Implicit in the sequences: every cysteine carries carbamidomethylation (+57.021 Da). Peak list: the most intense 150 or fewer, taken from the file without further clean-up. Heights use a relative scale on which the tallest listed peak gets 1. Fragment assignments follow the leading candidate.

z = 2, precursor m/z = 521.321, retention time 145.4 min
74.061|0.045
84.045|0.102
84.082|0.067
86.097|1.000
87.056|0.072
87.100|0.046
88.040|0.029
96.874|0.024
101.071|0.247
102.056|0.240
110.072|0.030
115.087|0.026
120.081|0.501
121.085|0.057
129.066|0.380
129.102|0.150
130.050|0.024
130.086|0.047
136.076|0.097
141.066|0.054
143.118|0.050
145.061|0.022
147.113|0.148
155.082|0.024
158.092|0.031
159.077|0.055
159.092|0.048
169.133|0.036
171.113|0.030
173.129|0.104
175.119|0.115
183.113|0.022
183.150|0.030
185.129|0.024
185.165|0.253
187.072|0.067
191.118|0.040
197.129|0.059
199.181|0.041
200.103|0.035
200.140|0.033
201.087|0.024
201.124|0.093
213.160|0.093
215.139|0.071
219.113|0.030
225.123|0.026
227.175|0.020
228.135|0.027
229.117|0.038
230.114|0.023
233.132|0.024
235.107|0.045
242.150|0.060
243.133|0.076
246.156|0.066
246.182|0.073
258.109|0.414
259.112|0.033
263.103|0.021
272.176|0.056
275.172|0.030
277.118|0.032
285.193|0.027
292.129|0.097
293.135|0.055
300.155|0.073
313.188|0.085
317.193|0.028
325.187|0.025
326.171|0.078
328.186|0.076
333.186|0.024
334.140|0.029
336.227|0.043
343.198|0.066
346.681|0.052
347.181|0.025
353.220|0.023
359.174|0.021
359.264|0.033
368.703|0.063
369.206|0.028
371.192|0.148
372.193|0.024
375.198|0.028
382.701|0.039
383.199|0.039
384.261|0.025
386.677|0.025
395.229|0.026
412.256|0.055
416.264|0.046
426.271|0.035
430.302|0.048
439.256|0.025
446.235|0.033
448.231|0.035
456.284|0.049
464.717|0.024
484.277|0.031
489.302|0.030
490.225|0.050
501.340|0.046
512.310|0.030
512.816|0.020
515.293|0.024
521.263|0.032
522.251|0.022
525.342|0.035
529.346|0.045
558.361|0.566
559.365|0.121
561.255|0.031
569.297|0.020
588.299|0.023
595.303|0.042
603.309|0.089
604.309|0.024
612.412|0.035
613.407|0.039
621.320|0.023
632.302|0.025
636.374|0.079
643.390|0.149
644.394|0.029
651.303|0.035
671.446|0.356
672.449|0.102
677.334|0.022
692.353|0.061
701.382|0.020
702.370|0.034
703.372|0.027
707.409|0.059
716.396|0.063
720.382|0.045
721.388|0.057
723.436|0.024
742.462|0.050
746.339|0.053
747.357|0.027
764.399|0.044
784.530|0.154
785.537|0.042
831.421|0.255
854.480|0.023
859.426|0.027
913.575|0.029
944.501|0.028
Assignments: 147.113 -> y1 +K, 246.182 -> y2 +V, 359.264 -> y3 +L, 430.302 -> y4 +A, 501.340 -> y5 +A, 558.361 -> y6 +G, 671.446 -> y7 +L, 336.227 -> y7^2+, 784.530 -> y8 +L, 913.575 -> y9 +E, 129.066 -> b2 +GA, 258.109 -> b3 +E, 371.192 -> b4 +L, 484.277 -> b5 +L, 129.102 -> y1-18, 130.086 -> y1-17, 101.071 -> a2, 230.114 -> a3, 343.198 -> a4, 456.284 -> a5, 512.310 -> prec-18^2+, 143.118 -> int. LG-28, 171.113 -> int. LG, 185.129 -> int. AL, 199.181 -> int. LL-28, 200.103 -> int. GAA, 201.087 -> int. AE, 215.139 -> int. EL-28, 225.123 -> int. EL-18, 227.175 -> int. LL, 242.150 -> int. LGA, 243.133 -> int. EL, 313.188 -> int. LGAA, 84.045 -> immonium E-18, 84.082 -> immonium K-17, 86.097 -> immonium L/I, 102.056 -> immonium E, 87.100 -> immonium L/I M+1, 259.112 -> b3 M+1, 372.193 -> b4 M+1, 512.816 -> prec-18^2+ M+1, 559.365 -> y6 M+1, 672.449 -> y7 M+1, 785.537 -> y8 M+1
Proposed peptides: {"GAELLGAALVK": 0.99}
Chemical formula: C47H84N12O14; Explained intensity: 50%; Backbone bonds with an ion: 9 of 10; Neutral mass: 1040.627 Da; Residues whose order the peaks leave open: G1-A2
Probable second peptide in the scan: VIDLLDEAR (2+), giving 175.119 -> y1, 213.160 -> b2, 246.156 -> y2, 328.186 -> b3, 375.198 -> y3, 490.225 -> y4, 603.309 -> y5, 716.396 -> y6, 831.421 -> y7, 944.501 -> y8

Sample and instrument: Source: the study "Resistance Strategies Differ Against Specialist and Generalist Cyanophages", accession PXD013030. Sample conditions: organism: Synechococcus; treatment: cyanophage infection. Proteolysis was carried out with trypsin. Setup: Q Exactive, HCD.